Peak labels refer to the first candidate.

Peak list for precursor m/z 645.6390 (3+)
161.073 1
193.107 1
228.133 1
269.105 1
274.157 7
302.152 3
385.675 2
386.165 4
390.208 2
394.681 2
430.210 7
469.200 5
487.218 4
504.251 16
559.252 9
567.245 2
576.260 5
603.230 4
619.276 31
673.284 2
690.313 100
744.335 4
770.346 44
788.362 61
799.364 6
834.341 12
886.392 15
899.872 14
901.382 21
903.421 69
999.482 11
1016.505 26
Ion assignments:
  390.208 y4
  504.251 y5
  619.276 y6
  690.313 y7
  903.421 y9
  1016.505 y10
  302.152 b2
  430.210 b3
  559.252 b4
  788.362 b6
  673.284 y7-NH3
  886.392 y9-NH3
  999.482 y10-NH3
  770.346 b6-H2O
  901.382 b7-H2O
  161.073 a1
  274.157 a2
  228.133 LN internal
  386.165 QEQ internal
Call: (+57.02)-MIQEQTMLNVADNSGAR
Confidence: favoured
Measured neutral mass: 1933.895 Da

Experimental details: Proteins were cut into peptides with trypsin. Mass spectrometer: Q Exactive.